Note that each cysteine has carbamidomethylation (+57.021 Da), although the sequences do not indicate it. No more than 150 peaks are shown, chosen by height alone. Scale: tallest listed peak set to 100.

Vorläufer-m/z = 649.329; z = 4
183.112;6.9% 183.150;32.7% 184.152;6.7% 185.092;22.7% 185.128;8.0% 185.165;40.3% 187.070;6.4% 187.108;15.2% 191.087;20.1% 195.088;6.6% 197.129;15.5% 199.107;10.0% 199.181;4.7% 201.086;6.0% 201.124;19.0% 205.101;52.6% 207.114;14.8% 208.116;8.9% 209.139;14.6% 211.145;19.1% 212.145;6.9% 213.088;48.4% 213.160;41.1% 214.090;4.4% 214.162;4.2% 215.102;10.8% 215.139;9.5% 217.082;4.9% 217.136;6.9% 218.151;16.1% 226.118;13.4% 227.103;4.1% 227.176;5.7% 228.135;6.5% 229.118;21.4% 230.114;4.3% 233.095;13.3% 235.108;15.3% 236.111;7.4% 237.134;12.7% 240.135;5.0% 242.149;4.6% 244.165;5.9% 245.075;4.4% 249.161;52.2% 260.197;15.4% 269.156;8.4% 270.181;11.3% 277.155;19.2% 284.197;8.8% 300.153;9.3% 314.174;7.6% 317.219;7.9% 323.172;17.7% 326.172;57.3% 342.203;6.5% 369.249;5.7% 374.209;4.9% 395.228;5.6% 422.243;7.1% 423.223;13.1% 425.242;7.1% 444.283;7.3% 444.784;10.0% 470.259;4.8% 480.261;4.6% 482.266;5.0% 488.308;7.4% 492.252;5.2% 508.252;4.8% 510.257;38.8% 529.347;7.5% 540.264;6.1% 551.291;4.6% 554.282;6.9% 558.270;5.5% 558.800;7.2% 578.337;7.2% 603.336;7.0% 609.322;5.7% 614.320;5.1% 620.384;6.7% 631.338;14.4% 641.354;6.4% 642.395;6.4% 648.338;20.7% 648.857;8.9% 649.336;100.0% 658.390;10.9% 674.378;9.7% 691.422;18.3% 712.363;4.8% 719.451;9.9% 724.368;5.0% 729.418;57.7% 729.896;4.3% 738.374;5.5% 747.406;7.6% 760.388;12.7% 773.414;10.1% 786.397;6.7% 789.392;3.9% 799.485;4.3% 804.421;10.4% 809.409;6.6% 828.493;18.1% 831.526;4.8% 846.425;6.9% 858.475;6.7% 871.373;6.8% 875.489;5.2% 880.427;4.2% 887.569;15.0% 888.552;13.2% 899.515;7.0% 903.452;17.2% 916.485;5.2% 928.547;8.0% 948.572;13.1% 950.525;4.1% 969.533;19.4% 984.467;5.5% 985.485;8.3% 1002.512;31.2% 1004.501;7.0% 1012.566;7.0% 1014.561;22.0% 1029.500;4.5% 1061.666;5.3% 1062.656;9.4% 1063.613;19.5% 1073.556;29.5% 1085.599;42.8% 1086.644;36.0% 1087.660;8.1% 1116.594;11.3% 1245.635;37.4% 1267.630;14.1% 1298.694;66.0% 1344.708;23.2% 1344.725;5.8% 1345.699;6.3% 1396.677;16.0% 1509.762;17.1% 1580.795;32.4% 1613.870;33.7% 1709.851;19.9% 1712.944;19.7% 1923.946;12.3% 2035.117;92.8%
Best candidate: YLPSPLDVEAIEGHAVNDADEVIK
Conf.: near certain, 99%
Formula: C115H180N28O40
Calculated monoisotopic mass: 2593.2912 Da
Bonds covered: 17 of 23
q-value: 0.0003
Taxon: Streptomyces rimosus
Peak annotations: parent 4+ at 649.336 | a2 at 249.161 | y15 at 1580.795 | y9 at 1002.512 | y10 at 1073.556 | y16 at 1709.851 | b2 at 277.155 | y8 at 903.452 | y14 at 1509.762 | y13 at 1396.677 | y2 at 260.197 | y12 at 1267.630 | y12 3+ at 423.223 | y18 at 1923.946 | y6 at 674.378 | y9-NH3 at 985.485 | y4 at 488.308 | y5 at 603.336 | b16 2+ at 846.425 | b7 at 786.397 | b3 at 374.209 | y7 at 789.392

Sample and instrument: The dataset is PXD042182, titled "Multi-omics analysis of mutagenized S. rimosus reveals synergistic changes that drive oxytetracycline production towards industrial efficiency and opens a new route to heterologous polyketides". Sample source (organism): Streptomyces rimosus subsp. rimosus. Sample conditions: material: cells. The proteins were cleaved with trypsin. Spectra from Q Exactive HF. Charge deconvolution was applied to those fragments whose charge was readable.